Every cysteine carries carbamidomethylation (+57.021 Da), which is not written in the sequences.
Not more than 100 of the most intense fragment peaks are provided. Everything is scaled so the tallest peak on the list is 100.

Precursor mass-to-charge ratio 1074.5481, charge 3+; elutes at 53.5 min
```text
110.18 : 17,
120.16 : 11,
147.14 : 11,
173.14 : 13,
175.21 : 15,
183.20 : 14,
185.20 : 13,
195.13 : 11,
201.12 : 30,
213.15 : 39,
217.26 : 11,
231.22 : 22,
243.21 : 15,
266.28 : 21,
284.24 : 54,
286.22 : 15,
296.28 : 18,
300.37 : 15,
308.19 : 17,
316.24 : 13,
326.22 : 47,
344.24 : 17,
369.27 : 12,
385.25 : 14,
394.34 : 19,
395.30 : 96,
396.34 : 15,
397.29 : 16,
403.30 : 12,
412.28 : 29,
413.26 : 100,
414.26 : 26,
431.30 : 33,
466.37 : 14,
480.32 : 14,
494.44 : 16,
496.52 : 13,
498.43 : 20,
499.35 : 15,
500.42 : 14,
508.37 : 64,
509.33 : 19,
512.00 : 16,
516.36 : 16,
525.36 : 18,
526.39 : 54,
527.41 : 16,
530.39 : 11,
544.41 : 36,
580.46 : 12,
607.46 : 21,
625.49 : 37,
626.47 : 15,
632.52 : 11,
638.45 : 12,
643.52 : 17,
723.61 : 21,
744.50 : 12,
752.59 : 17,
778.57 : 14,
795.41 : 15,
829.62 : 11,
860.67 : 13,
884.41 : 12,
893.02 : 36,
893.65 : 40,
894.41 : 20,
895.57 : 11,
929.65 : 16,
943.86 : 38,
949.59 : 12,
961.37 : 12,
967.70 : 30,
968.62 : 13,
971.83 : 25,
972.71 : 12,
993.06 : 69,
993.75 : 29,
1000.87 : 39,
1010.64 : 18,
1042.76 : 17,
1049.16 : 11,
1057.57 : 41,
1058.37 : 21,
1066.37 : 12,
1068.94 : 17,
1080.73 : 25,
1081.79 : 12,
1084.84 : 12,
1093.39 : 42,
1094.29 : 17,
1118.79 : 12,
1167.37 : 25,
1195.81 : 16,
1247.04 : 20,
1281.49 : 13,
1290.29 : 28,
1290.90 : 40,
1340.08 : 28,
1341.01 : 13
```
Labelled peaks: {"147.14": "y1+", "284.24": "y2+", "412.28": "y3+", "525.36": "y4+", "638.45": "y5+", "752.59": "y6+", "967.70": "y8+", "1080.73": "y9+", "1195.81": "y10+", "893.02": "y15++", "943.86": "y16++", "1000.87": "y17++", "1057.57": "y18++", "1093.39": "y19++", "1290.29": "y22++", "231.22": "b2+", "344.24": "b3+", "431.30": "b4+", "544.41": "b5+", "643.52": "b6+", "266.28": "y2-H2O+", "395.30": "y3-NH3+", "508.37": "y4-NH3+", "949.59": "y8-H2O+", "213.15": "b2-H2O+", "326.22": "b3-H2O+", "413.26": "b4-H2O+", "526.39": "b5-H2O+", "625.49": "b6-H2O+", "316.24": "a3+", "403.30": "a4+", "516.36": "a5+", "1068.94": "prec-H2O+++", "110.18": "immonium H", "120.16": "immonium F", "396.34": "y3-NH3+ M+1", "414.26": "b4-H2O+ M+1", "509.33": "y4-NH3+ M+1", "527.41": "b5-H2O+ M+1", "626.47": "b6-H2O+ M+1", "968.62": "y8+ M+1", "1081.79": "y9+ M+1"}
Assignment: ETLSLVSCFANNTPLEHLDLSQNLLQHK (0.99)
Modifications: only the fixed ones
Molecular formula: C140H225N39O46S
Calculated mass: 3220.6187 Da
Precursor error: +1.2 ppm
Intensity explained: 55%
Bonds covered: 19 of 27
Observed mass: 3220.622 Da
Residues whose order the peaks leave open: E1-T2, S7-F9, P14-L18, S21-Q22

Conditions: Sample details: run type: standard; material: synthetic tryptic peptide pool. Fragmentation was carried out by HCD, with Orbitrap Fusion ETD as the instrument. The fragment scans are low resolution (about ±0.5 m/z). The peptides are synthetic standards.